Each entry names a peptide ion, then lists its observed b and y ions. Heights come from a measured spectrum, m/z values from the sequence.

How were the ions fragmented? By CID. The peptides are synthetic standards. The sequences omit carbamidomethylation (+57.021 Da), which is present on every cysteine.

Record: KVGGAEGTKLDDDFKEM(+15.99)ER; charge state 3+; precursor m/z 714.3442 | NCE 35
207.129, 1 <b5++>
226.102, 5 <y3++>
228.171, 13 <b2>
285.192, 8 <b3>
300.161, 1 <b7++>
304.162, 7 <y2>
342.214, 6 <b4>
354.671, 24 <y5++>
413.251, 21 <b5>
428.205, 158 <y6++>
451.197, 53 <y3>
471.274, 24 <b10++>
485.719, 97 <y7++>
528.788, 54 <b11++>
542.293, 42 <b6>
543.232, 154 <y8++>
580.240, 117 <y4>
586.301, 105 <b12++>
599.315, 18 <b7>
643.815, 204 <b13++>
657.288, 67 <y10++>
700.362, 73 <b8>
708.334, 42 <y5>
717.349, 11 <b14++>
721.335, 11 <y11++>
771.859, 38 <y12++>
781.396, 84 <b15++>
800.370, 160 <y13++>
828.457, 44 <b9>
845.918, 25 <b16++>
855.403, 182 <y6>
864.891, 75 <y14++>
900.409, 52 <y15++>
919.435, 25 <b17++>
928.920, 69 <y16++>
941.541, 20 <b10>
957.431, 999 <y17++>
970.430, 127 <y7>
983.957, 56 <b18++>
1006.965, 607 <y18++>
1056.568, 82 <b11>
1085.457, 77 <y8>
1171.595, 45 <b12>
1200.484, 49 <y9>
1286.622, 59 <b13>
1313.568, 24 <y10>
1433.691, 5 <b14>
1441.663, 6 <y11>
1561.786, 1 <b15>
1599.732, 2 <y13>
1856.833, 1 <y16>

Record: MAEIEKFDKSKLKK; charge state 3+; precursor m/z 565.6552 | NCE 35
203.085, 67 <b2>
275.208, 12 <y2>
302.213, 11 <y5++>
332.127, 107 <b3>
351.678, 3 <b6++>
366.261, 68 <y6++>
388.292, 20 <y3>
423.774, 9 <y7++>
425.212, 4 <b7++>
445.212, 26 <b4>
497.308, 39 <y8++>
516.387, 139 <y4>
574.254, 21 <b5>
590.289, 18 <b10++>
603.419, 96 <y5>
625.877, 89 <y10++>
654.337, 63 <b11++>
682.419, 218 <y11++>
702.349, 52 <b6>
710.879, 81 <b12++>
731.514, 45 <y6>
746.940, 459 <y12++>
774.926, 963 <b13++>
782.459, 999 <y13++>
846.541, 14 <y7>
849.417, 17 <b7>
964.444, 100 <b8>
993.609, 23 <y8>
1092.539, 14 <b9>
1121.704, 4 <y9>
1179.571, 1 <b10>
1250.747, 1 <y10>
1307.666, 5 <b11>
1363.831, 1 <y11>
1420.750, 2 <b12>

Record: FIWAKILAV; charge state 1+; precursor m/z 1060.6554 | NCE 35
415.292, 1 <y4>
447.239, 52 <b3>
518.276, 132 <b4>
543.386, 18 <y5>
614.424, 17 <y6>
646.371, 114 <b5>
759.455, 431 <b6>
800.503, 28 <y7>
872.539, 622 <b7>
913.587, 1 <y8>
943.576, 999 <b8>

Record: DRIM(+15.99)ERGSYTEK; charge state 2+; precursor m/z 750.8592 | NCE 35
272.135, 15 <b2>
276.155, 7 <y2>
377.203, 14 <y3>
385.219, 17 <b3>
409.203, 2 <b6++>
481.230, 5 <b8++>
532.255, 17 <b4>
540.266, 39 <y4>
562.761, 29 <b9++>
613.285, 50 <b10++>
615.295, 26 <y10++>
627.298, 13 <y5>
661.297, 509 <b5>
677.806, 759 <b11++>
684.320, 251 <y6>
693.346, 999 <y11++>
817.398, 78 <b6>
840.421, 136 <y7>
874.420, 11 <b7>
969.464, 39 <y8>
1116.499, 9 <y9>
1225.563, 3 <b10>
1229.583, 24 <y10>

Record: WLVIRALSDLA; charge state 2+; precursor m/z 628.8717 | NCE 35
203.139, 41 <y2>
300.171, 160 <b2>
318.166, 19 <y3>
370.234, 7 <b6++>
373.214, 3 <y7++>
399.239, 94 <b3>
405.198, 155 <y4>
426.776, 15 <b7++>
470.292, 11 <b8++>
479.290, 13 <y9++>
512.323, 51 <b4>
518.282, 53 <y5>
527.806, 703 <b9++>
535.832, 18 <y10++>
584.348, 999 <b10++>
589.319, 55 <y6>
668.424, 67 <b5>
739.461, 43 <b6>
745.420, 112 <y7>
852.545, 600 <b7>
858.504, 234 <y8>
939.577, 139 <b8>
957.573, 349 <y9>
1054.604, 290 <b9>
1070.657, 17 <y10>
1167.688, 6 <b10>

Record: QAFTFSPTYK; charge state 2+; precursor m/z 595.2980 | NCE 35
200.103, 108 <b2>
298.158, 7 <y5++>
310.176, 256 <y2>
347.171, 240 <b3>
411.224, 219 <y3>
422.216, 126 <y7++>
448.219, 121 <b4>
495.750, 343 <y8++>
508.277, 570 <y4>
531.269, 264 <y9++>
595.287, 10 <b5>
595.309, 10 <y5>
682.320, 51 <b6>
742.377, 999 <y6>
779.372, 32 <b7>
843.425, 727 <y7>
880.420, 16 <b8>
990.493, 623 <y8>
1043.483, 139 <b9>
1061.530, 144 <y9>

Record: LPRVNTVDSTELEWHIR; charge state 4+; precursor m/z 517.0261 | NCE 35
175.119, 7 <y1>
184.126, 2 <b3++>
204.452, 6 <y4+++>
211.144, 5 <b2>
213.135, 7 <y3++>
233.660, 4 <b4++>
247.466, 2 <y5+++>
285.161, 4 <y6+++>
288.203, 8 <y2>
290.682, 7 <b5++>
306.174, 10 <y4++>
328.175, 3 <y7+++>
341.206, 40 <b6++>
361.858, 9 <y8+++>
390.740, 101 <b7++>
390.868, 101 <y9+++>
425.262, 18 <y3>
427.238, 27 <y6++>
429.211, 9 <y10+++>
448.253, 44 <b8++>
462.233, 20 <y11+++>
466.314, 12 <b4>
491.759, 30 <y7++>
491.769, 30 <b9++>
495.916, 19 <y12+++>
533.930, 12 <y13+++>
542.283, 35 <y8++>
542.293, 35 <b10++>
566.953, 6 <y14+++>
580.357, 22 <b5>
585.799, 112 <y9++>
593.300, 8 <b15+++>
606.815, 8 <b11++>
611.341, 21 <y4>
618.987, 27 <y15+++>
643.312, 999 <y10++>
651.338, 222 <y16+++>
663.357, 28 <b12++>
681.404, 80 <b6>
692.846, 63 <y11++>
727.878, 6 <b13++>
740.384, 14 <y5>
743.370, 12 <y12++>
780.473, 13 <b7>
800.392, 2 <y13++>
853.468, 8 <y6>
889.447, 3 <b15++>
895.500, 4 <b8>
982.510, 3 <y7>
982.532, 3 <b9>
1083.558, 1 <y8>
1083.579, 1 <b10>
1212.622, 1 <b11>

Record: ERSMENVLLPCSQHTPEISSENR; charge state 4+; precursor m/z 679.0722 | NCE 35
253.122, 1 <y4++>
286.151, 3 <b2>
289.162, 3 <y2>
317.137, 2 <b5++>
353.180, 9 <y6++>
373.183, 1 <b3>
374.158, 6 <b6++>
390.523, 4 <y10+++>
418.204, 16 <y3>
423.692, 38 <b7++>
433.209, 5 <y11+++>
462.220, 13 <y12+++>
466.228, 30 <y8++>
480.234, 115 <b8++>
504.223, 8 <b4>
505.237, 30 <y4>
515.563, 6 <y13+++>
536.776, 293 <b9++>
547.914, 374 <y14+++>
585.609, 90 <y15+++>
592.269, 38 <y5>
623.304, 39 <y16+++>
627.298, 9 <b16+++>
633.266, 17 <b5>
649.310, 14 <y11++>
656.327, 19 <y17+++>
665.318, 10 <b11++>
670.312, 125 <b17+++>
692.826, 8 <y12++>
694.341, 9 <y18+++>
705.353, 12 <y6>
708.007, 49 <b18+++>
708.834, 11 <b12++>
737.017, 56 <b19+++>
737.355, 56 <y19+++>
747.309, 21 <b6>
766.028, 13 <b20+++>
772.842, 26 <y13++>
772.863, 26 <b13++>
781.035, 3 <y20+++>
809.042, 5 <b21+++>
821.368, 999 <y14++>
834.395, 7 <y7>
841.393, 7 <b14++>
846.377, 55 <b7>
847.057, 24 <b22+++>
862.080, 6 <y22+++>
877.910, 181 <y15++>
891.917, 17 <b15++>
931.448, 10 <y8>
934.452, 125 <y16++>
940.443, 5 <b16++>
959.461, 86 <b8>
1004.964, 54 <b17++>
1032.496, 1 <y9>
1061.506, 8 <b18++>
1072.546, 91 <b9>
1105.022, 1 <b19++>
1105.529, 1 <y19++>
1148.538, 1 <b20++>
1169.555, 1 <y10>
1169.598, 1 <b10>

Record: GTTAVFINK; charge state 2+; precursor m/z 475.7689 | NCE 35
147.113, 53 <y1>
159.076, 80 <b2>
260.124, 41 <b3>
261.156, 248 <y2>
261.158, 248 <y4++>
331.161, 272 <b4>
374.240, 410 <y3>
396.734, 724 <y7++>
430.230, 771 <b5>
447.258, 82 <y8++>
521.308, 999 <y4>
577.298, 287 <b6>
620.377, 907 <y5>
690.382, 270 <b7>
691.414, 430 <y6>
792.461, 553 <y7>
804.425, 114 <b8>

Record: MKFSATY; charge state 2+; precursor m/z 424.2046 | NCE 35
182.081, 250 <y1>
260.143, 425 <b2>
283.129, 210 <y2>
283.144, 210 <b5++>
354.166, 38 <y3>
358.684, 101 <y6++>
407.211, 473 <b3>
441.198, 32 <y4>
494.243, 103 <b4>
565.280, 114 <b5>
588.266, 999 <y5>
666.328, 446 <b6>
716.361, 501 <y6>

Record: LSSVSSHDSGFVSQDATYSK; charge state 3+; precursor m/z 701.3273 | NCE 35
199.108, 15 <y3++>
201.123, 31 <b2>
234.145, 120 <y2>
249.632, 13 <y4++>
285.150, 37 <y5++>
288.155, 37 <b3>
349.677, 9 <b7++>
387.224, 36 <b4>
397.208, 179 <y3>
406.693, 44 <y7++>
407.190, 31 <b8++>
450.209, 259 <y8++>
450.707, 259 <b9++>
474.256, 210 <b5>
479.217, 78 <b10++>
498.256, 209 <y4>
499.743, 329 <y9++>
552.751, 178 <b11++>
561.288, 27 <b6>
569.293, 252 <y5>
573.277, 169 <y10++>
602.286, 599 <b12++>
645.304, 60 <y12++>
645.802, 240 <b13++>
684.320, 999 <y6>
709.831, 33 <b14++>
767.344, 211 <b15++>
771.347, 57 <y14++>
802.863, 156 <b16++>
812.378, 293 <y7>
813.374, 189 <b8>
814.863, 154 <y15++>
853.387, 295 <b17++>
899.411, 882 <y8>
900.406, 559 <b9>
907.913, 90 <y17++>
957.427, 99 <b10>
994.945, 233 <y19++>
998.479, 263 <y9>
1104.496, 277 <b11>
1145.547, 26 <y10>
1202.569, 12 <y11>
1203.564, 150 <b12>
1289.601, 13 <y12>
1418.655, 3 <b14>
1533.682, 3 <b15>

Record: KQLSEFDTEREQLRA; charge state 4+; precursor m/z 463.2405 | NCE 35
129.084, 1 <b2++>
180.124, 1 <y3++>
229.142, 23 <b4++>
244.153, 11 <y4++>
246.156, 11 <y2>
257.161, 12 <b2>
258.152, 27 <y6+++>
293.663, 106 <b5++>
301.167, 6 <y7+++>
308.674, 17 <y5++>
334.849, 107 <y8+++>
359.240, 31 <y3>
367.198, 305 <b6++>
370.245, 155 <b3>
373.191, 127 <y9+++>
386.725, 58 <y6++>
412.207, 21 <b10+++>
422.214, 436 <y10+++>
424.711, 247 <b7++>
451.246, 312 <y7++>
457.277, 268 <b4>
475.235, 61 <b8++>
487.299, 21 <y4>
501.770, 533 <y8++>
535.602, 33 <b13+++>
539.756, 40 <b9++>
559.283, 999 <y9++>
574.620, 79 <y14+++>
586.320, 582 <b5>
587.636, 248 <b14+++>
616.341, 63 <y5>
617.807, 25 <b10++>
632.818, 165 <y10++>
682.328, 27 <b11++>
697.339, 21 <y11++>
733.388, 52 <b6>
740.855, 4 <y12++>
746.357, 1 <b12++>
772.442, 3 <y6>
797.397, 18 <y13++>
848.415, 19 <b7>
1078.505, 1 <b9>